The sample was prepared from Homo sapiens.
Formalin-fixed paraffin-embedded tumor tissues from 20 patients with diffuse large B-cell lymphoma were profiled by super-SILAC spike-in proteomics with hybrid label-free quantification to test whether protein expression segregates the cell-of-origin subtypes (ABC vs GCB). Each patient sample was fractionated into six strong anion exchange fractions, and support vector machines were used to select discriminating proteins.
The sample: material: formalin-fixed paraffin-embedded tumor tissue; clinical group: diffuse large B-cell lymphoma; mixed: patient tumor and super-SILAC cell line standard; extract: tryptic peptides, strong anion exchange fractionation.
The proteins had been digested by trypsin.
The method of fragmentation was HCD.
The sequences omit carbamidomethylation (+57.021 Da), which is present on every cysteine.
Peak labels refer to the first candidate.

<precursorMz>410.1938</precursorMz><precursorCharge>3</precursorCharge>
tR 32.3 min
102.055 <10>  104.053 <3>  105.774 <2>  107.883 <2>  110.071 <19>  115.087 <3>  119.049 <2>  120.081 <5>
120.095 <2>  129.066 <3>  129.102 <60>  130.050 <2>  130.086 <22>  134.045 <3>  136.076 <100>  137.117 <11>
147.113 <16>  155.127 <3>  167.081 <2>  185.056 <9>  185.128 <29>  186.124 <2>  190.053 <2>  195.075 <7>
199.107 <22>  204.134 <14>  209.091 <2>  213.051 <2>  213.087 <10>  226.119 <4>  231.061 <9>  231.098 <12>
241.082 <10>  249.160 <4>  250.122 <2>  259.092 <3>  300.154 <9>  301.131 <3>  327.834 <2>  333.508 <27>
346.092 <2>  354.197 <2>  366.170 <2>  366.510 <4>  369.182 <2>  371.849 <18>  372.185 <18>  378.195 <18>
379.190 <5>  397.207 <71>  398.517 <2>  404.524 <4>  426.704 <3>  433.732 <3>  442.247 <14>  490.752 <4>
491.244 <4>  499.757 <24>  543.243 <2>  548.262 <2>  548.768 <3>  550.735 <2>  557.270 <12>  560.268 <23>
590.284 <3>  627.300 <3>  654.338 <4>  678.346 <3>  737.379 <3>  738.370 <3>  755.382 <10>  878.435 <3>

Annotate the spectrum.
y1 147.113, y2 204.134, y5 654.338, y6 755.382, y6++ 378.195, y7++ 442.247, y8++ 499.757, y8+++ 333.508, y9++ 557.270, y9+++ 371.849, b2 231.061, b3 346.092, b6++ 366.170, y1-H2O 129.102, y1-NH3 130.086, y2-H2O 186.124, y6-H2O 737.379, y6-NH3 738.370, y7-NH3++ 433.732, y8-H2O++ 490.752, y8-NH3++ 491.244, y9-H2O++ 548.262, b2-H2O 213.051, imm M 104.053, imm Y 136.076, y9+++ isotope 372.185

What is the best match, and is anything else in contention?
DN[Deamidated]DKTRYMGK
Confidence: very high, 99%
Other candidates: none close